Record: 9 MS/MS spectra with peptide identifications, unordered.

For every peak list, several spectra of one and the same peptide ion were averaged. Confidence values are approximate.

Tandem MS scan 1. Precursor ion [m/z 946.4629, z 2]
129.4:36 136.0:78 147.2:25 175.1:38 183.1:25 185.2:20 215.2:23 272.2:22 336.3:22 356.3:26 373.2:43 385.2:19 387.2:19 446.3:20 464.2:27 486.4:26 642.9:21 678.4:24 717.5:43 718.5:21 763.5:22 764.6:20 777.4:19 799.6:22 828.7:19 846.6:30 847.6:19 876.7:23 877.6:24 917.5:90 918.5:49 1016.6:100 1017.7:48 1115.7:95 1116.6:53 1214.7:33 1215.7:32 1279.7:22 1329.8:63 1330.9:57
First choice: AGYGDVDVVVAETGWPTR - high, 99%
Identified fragments:
y1 +R: 175.1
y3 +PT: 373.2
y6 +TGW: 717.5
y7 +E: 846.6
y8 +A: 917.5
y9 +V: 1016.6
y10 +V: 1115.7
y11 +V: 1214.7
y12 +D: 1329.8
b2 +AG: 129.4
b5 +YGD: 464.2
b7 +VD: 678.4
b8 +V: 777.4
b9 +V: 876.7
y3-NH3: 356.3
y14-H2O++: 763.5
b5-H2O: 446.3
imm Y: 136.0
y6 isotope: 718.5
y7 isotope: 847.6
y8 isotope: 918.5
y9 isotope: 1017.7
y10 isotope: 1116.6
y11 isotope: 1215.7
y12 isotope: 1330.9

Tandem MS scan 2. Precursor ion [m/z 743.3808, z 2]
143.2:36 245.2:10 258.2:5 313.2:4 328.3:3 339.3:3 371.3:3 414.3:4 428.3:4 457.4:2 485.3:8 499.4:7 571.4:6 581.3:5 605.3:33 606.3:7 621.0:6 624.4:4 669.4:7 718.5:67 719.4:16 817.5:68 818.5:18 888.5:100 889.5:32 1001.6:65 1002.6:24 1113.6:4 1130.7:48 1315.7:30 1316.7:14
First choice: AVGQELAVLDEEGR - high, 99%
Identified fragments:
y5: 605.3
y6 +L: 718.5
y7 +V: 817.5
y8 +A: 888.5
y9 +L: 1001.6
y10 +E: 1130.7
y12 +GQ: 1315.7
b5: 485.3
b7 +LA: 669.4
y10-NH3: 1113.6
y11-H2O++: 621.0
b4-NH3: 339.3
b6-NH3: 581.3
a2: 143.2
a4: 328.3
a5: 457.4
y5 isotope: 606.3
y6 isotope: 719.4
y7 isotope: 818.5
y8 isotope: 889.5
y9 isotope: 1002.6
y12 isotope: 1316.7

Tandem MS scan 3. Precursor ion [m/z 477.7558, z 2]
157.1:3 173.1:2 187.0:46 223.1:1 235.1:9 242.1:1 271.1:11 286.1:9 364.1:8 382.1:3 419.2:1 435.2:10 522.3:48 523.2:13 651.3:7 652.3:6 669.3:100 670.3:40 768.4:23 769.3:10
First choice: DAVFSFIR - high, 99%
Identified fragments:
y3 +FIR: 435.2
y4 +S: 522.3
y5 +F: 669.3
y6 +V: 768.4
b2 +DA: 187.0
b3 +V: 286.1
y1-H2O: 157.1
y2-NH3: 271.1
y5-H2O: 651.3
y4 isotope: 523.2
y5 isotope: 670.3
y6 isotope: 769.3

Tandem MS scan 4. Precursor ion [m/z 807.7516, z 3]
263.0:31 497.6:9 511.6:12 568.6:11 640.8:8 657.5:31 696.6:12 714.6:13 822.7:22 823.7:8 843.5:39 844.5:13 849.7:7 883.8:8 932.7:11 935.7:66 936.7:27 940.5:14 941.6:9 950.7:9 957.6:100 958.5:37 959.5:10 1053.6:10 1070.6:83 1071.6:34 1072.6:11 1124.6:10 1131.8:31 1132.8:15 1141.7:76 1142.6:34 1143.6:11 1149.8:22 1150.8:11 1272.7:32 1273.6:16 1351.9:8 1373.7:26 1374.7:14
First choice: AKPELVPSLLTMALNDAMTYDK - fairly high, 90%
Identified fragments:
y5: 657.5
y7 +DA: 843.5
y8 +N: 957.6
y9 +L: 1070.6
y10 +A: 1141.7
y11 +M: 1272.7
y12 +T: 1373.7
b8: 822.7
b9 +L: 935.7
b11 +LT: 1149.8
b12++ +M: 640.8
b13 +A: 1351.9
y8-NH3: 940.5
y9-NH3: 1053.6
y10-NH3: 1124.6
b11-H2O: 1131.8
b8 isotope: 823.7
y7 isotope: 844.5
b9 isotope: 936.7
y8-NH3 isotope: 941.6
y8 isotope: 958.5
y9 isotope: 1071.6
b11-H2O isotope: 1132.8
y10 isotope: 1142.6
b11 isotope: 1150.8
y11 isotope: 1273.6
y12 isotope: 1374.7

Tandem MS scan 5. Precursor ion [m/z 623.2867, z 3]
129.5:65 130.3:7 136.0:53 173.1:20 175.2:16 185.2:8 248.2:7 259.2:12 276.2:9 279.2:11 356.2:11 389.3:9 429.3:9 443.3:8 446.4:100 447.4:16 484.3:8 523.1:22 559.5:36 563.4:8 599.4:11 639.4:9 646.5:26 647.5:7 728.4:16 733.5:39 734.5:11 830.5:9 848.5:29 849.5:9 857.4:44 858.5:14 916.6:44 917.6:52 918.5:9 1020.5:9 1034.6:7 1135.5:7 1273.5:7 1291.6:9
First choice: FAHQDEEYDSSIGITR - high, 99%
Identified fragments:
y1 +R: 175.2
y2 +T: 276.2
y3 +I: 389.3
y4 +G: 446.4
y5 +I: 559.5
y6 +S: 646.5
y7 +S: 733.5
y8 +D: 848.5
b3 +FAH: 356.2
b4 +Q: 484.3
b5 +D: 599.4
b6 +E: 728.4
b7 +E: 857.4
b8 +Y: 1020.5
b9 +D: 1135.5
y2-NH3: 259.2
y8-H2O: 830.5
b11-H2O: 1291.6
b7++ or y4-NH3: 429.3
imm Y: 136.0
y4 isotope: 447.4
y6 isotope: 647.5
y7 isotope: 734.5
y8 isotope: 849.5
b7 isotope: 858.5

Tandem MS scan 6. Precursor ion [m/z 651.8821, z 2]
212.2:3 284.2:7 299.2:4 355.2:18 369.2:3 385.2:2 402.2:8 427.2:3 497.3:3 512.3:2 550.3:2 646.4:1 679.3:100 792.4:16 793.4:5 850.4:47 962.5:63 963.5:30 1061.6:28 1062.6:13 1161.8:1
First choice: AAVVLGIPYFPR - fairly high, 90%
Identified fragments:
y5: 679.3
y6 +I: 792.4
y8 +LG: 962.5
y9 +V: 1061.6
y3-NH3: 402.2
y6 isotope: 793.4
y8 isotope: 963.5
y9 isotope: 1062.6

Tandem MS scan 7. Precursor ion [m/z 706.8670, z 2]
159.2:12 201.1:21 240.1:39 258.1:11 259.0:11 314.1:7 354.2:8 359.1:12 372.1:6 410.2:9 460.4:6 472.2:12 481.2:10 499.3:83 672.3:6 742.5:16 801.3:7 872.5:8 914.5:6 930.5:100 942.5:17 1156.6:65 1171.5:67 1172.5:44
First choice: AGIDDAEEIAPLAK - fairly high, 90%
Identified fragments:
y5: 499.3
y11: 1171.5
b5: 472.2
b7 +AE: 672.3
b8 +E: 801.3
b9 +I: 914.5
y2-NH3: 201.1
y3-NH3: 314.1
y4-H2O: 410.2
y5-H2O: 481.2
y11 isotope: 1172.5

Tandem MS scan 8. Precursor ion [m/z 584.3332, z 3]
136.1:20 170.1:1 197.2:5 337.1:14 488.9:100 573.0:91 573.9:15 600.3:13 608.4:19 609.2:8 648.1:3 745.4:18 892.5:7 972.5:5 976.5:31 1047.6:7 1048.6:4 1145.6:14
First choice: EVPLPAPAPPTRPSPPK - fairly high, 90%
Identified fragments:
y9: 976.5
y9++: 488.9
y10 +A: 1047.6
y11++ +P: 573.0
y12++ +A: 608.4
y12-NH3++: 600.3
y13-H2O++: 648.1
b15-H2O++: 745.4
y10 isotope: 1048.6

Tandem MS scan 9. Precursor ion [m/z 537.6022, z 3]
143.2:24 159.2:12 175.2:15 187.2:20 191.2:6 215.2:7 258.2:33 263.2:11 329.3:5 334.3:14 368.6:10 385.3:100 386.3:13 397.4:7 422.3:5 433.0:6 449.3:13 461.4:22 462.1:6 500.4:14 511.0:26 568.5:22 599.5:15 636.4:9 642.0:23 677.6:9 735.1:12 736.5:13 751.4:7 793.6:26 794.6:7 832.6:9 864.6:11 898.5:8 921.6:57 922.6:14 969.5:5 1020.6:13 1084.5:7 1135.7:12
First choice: AADAFDVGAGHVDPLR - high, 99%
Identified fragments:
y1 +R: 175.2
y3 +PL: 385.3
y4 +D: 500.4
y5 +V: 599.5
y6 +H: 736.5
y7 +G: 793.6
y7++: 397.4
y8 +A: 864.6
y8++: 433.0
y9 +G: 921.6
y9++: 461.4
y10 +V: 1020.6
y10++: 511.0
y11 +D: 1135.7
y11++: 568.5
y12++ +F: 642.0
y13++ +A: 677.6
y14++ +D: 735.1
b2 +AA: 143.2
b3 +D: 258.2
b4 +A: 329.3
y3 isotope: 386.3
y7 isotope: 794.6
y9 isotope: 922.6

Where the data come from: Source organism: Zea mays. Fragmentation | HCD. Low-resolution MS/MS; allow 0.5 m/z on fragment masses.